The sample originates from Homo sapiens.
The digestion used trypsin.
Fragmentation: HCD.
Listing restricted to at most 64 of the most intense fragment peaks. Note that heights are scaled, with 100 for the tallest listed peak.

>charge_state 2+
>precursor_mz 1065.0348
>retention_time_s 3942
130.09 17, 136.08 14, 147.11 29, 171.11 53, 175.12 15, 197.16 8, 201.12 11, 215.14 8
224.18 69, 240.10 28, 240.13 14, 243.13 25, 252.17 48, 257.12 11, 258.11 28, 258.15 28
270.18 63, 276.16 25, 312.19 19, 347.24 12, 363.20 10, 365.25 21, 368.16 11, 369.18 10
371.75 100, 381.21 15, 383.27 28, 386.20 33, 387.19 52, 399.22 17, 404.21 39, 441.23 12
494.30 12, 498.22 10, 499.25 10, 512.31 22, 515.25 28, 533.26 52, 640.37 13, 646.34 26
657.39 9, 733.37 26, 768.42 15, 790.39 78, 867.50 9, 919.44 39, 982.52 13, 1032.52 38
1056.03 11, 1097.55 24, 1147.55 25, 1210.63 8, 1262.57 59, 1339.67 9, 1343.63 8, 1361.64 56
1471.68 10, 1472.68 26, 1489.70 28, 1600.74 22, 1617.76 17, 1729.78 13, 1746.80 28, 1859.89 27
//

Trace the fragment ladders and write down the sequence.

Precursor m/z = 1065.0348, charge = 2+, neutral mass = 2128.055 Da.

The y ladder begins at 19.018 (water plus a proton) and is read from the C-terminus:
y1 147.11: +128.09 = K
y2 276.16: +129.05 = E
y3 404.21: +128.05 = Q
y4 533.26: +129.05 = E
y5 646.34: +113.08 = L/I
y6 733.37: +87.03 = S
y7 790.39: +57.02 = G
y8 919.44: +129.05 = E
y9 1032.52: +113.08 = L/I
y10 1147.55: +115.03 = D
y11 1262.57: +115.02 = D
y12 1361.64: +99.07 = V
y13 1489.70: +128.06 = Q
y14 1617.76: +128.06 = Q
y15 1746.80: +129.04 = E
y16 1859.89: +113.09 = L/I
Taking the last y ion from MH+ leaves 269.17 = maybe L/I + R; order not shown

Reading from the N-terminal end, the b series starts at a proton (1.007):
b2 270.18: +269.17 = maybe L/I + R; order not shown
b3 383.27: +113.09 = L/I
b4 512.31: +129.04 = E
b5 640.37: +128.06 = Q
b6 768.42: +128.05 = Q
b7 867.50: +99.08 = V
b8 982.52: +115.02 = D
b9 1097.55: +115.03 = D
b10 1210.63: +113.08 = L/I
b11 1339.67: +129.04 = E

Combined: [269.17]LEQQVDDLEGSLEQEK. These steps give only the mass of each gap. L = Leu or Ile.

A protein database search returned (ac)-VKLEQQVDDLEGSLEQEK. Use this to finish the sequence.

(ac)-VK accounts for the 269.17 gap (calc. 269.174).
The whole peptide comes to 2128.054 Da, against 2128.055 measured.

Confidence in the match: 0.99
Fragment matches: 130.09 = y1-NH3 | 147.11 = y1 | 201.12 = int(SL) | 215.14 = int(LE-CO) | 240.10 = int(EQ-H2O) | 243.13 = int(LE) | 252.17 = b2-H2O | 257.12 = int(QQ) | 258.11 = int(EQ) | 258.15 = y2-H2O | 270.18 = b2 | 276.16 = y2 | 365.25 = b3-H2O | 383.27 = b3 | 386.20 = y3-H2O | 387.19 = y3-NH3 | 404.21 = y3 | 494.30 = b4-H2O | 499.25 = int(LEQQ) | 512.31 = b4 | 515.25 = y4-H2O | 533.26 = y4 | 640.37 = b5 | 646.34 = y5 | 733.37 = y6 | 768.42 = b6 | 790.39 = y7 | 867.50 = b7 | 919.44 = y8 | 982.52 = b8 | 1032.52 = y9 | 1056.03 = parent-H2O++ | 1097.55 = b9 | 1147.55 = y10 | 1210.63 = b10 | 1262.57 = y11 | 1339.67 = b11 | 1343.63 = y12-H2O | 1361.64 = y12 | 1471.68 = y13-H2O | 1472.68 = y13-NH3 | 1489.70 = y13 | 1600.74 = y14-NH3 | 1617.76 = y14 | 1729.78 = y15-NH3 | 1746.80 = y15 | 1859.89 = y16